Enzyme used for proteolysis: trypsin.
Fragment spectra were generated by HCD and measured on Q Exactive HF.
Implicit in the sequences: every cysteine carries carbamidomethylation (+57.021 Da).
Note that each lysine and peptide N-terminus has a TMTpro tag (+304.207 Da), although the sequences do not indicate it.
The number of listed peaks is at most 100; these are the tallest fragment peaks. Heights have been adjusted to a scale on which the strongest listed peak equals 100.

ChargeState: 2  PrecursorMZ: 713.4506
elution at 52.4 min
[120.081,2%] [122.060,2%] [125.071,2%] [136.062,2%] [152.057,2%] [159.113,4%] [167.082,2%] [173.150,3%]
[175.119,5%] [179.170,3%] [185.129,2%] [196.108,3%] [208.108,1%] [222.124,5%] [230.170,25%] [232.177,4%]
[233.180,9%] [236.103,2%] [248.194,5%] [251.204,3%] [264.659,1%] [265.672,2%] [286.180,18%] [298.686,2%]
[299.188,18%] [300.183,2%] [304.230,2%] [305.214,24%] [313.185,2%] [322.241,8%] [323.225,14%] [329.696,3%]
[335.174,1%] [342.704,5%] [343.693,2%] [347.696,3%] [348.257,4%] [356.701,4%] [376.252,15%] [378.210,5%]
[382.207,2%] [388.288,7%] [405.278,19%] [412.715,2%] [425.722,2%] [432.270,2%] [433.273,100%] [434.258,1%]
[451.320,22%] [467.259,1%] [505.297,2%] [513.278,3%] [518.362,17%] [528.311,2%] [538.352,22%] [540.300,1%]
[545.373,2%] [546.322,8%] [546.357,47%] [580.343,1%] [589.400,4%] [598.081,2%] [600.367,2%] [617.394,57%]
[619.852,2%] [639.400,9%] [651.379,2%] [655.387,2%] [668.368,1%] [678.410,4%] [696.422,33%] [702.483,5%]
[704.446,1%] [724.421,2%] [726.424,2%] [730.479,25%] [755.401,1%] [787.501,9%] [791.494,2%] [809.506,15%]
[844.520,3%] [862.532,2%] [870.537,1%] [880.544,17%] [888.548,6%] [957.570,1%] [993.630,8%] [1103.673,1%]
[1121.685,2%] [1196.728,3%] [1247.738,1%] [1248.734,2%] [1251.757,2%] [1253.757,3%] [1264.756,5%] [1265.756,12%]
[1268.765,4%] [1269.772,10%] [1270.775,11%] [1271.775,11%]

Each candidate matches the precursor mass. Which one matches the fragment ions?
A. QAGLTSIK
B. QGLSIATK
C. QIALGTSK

Candidate C, QIALGTSK. b and y ions matched to peaks: 3 for A, 3 for B and 13 for C.

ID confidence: 99%
Fragment ions: 185.129 (internal IA); 305.214 (whole tag); 405.278 (a1); 433.273 (b1); 451.320 (y1); 518.362 (a2); 538.352 (y2); 546.357 (b2); 589.400 (a3); 600.367 (b3-NH3); 617.394 (b3); 639.400 (y3); 678.410 (y4-H2O); 696.422 (y4); 702.483 (a4); 704.446 (p-H2O^2+); 730.479 (b4); 787.501 (b5); 791.494 (y5-H2O); 809.506 (y5); 862.532 (y6-H2O); 870.537 (b6-H2O); 880.544 (y6); 888.548 (b6); 957.570 (b7-H2O); 993.630 (y7)